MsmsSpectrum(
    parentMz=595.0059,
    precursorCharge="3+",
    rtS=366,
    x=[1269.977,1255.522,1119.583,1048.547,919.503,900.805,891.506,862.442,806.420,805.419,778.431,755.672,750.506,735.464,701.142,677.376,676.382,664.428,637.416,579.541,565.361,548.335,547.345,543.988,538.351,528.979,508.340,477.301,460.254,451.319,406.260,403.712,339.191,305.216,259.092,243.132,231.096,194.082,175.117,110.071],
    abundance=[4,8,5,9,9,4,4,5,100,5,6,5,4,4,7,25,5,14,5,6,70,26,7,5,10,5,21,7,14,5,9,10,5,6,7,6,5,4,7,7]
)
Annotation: 806.420 = b5, 565.361 = y3, 548.335 = b3, 677.376 = b4, 508.340 = y2, 664.428 = y4, 919.503 = b6, 406.260 = b1, 1048.547 = b7, 259.092 = int(EE), 477.301 = b2, 305.216 = tag ion, 243.132 = int(EI), 231.096 = int(EE-28), 1119.583 = b8, 451.319 = y1, 891.506 = a6, 735.464 = y5
Matches:
  [+304.2071]-TAAEEIEAVGGK[+304.2071] (confidence 0.99)
Modified residues: a TMTpro tag on the N-terminus and a TMTpro tag on K12
Monoisotopic mass: 1782.0020 Da
Share of listed intensity explained: 71%
Cleavages seen: 11 of 11
Protein match: Hydroxysteroid dehydrogenase-like protein 2 (HSDL2, Q6YN16)
Location: 56-67
Observed mass: 1781.996 Da

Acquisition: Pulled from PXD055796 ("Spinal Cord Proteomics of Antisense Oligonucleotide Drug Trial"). Taxon: Homo sapiens. Enzyme: trypsin. Acquisition: HCD on Orbitrap Astral.